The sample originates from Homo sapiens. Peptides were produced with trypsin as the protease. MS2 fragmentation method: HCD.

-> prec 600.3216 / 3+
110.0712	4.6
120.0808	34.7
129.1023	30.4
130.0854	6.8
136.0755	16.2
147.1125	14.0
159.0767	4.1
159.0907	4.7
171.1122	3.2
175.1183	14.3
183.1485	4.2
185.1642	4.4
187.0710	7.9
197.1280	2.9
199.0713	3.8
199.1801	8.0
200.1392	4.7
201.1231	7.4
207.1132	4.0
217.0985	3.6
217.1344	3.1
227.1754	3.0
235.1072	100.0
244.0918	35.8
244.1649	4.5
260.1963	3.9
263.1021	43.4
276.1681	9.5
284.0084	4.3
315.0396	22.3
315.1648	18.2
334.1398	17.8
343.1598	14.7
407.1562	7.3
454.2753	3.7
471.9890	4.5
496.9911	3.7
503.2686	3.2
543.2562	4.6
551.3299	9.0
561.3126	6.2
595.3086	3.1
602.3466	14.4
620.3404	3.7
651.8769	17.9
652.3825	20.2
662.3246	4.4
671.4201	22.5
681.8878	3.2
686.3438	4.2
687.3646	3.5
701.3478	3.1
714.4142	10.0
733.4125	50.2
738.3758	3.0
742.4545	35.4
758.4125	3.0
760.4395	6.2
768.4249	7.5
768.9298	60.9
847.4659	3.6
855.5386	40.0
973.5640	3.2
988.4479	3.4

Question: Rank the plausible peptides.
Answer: DFAYVARDKLTQMLK
Reliability: 99%
Could also be: nothing close

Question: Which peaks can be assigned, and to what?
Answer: 120.0808 [imm(F)], 129.1023 [y1-H2O], 130.0854 [y1-NH3], 136.0755 [imm(Y)], 147.1125 [y1], 171.1122 [internal VA], 235.1072 [a2], 260.1963 [y2], 263.1021 [b2], 334.1398 [b3], 602.3466 [y10++], 620.3404 [y5], 651.8769 [y11++], 652.3825 [y11++ isotope], 733.4125 [y12++], 768.9298 [y13++]

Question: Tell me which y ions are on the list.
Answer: y1, y2, y5, y10, y11, y12 and y13.

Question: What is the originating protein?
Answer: Amyloid beta precursor protein binding family B member 1 (APBB1, O00213), residues 464 to 478.

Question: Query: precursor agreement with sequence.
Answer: Using the theoretical m/z of 600.3222, one obtains an error of -1.0 ppm.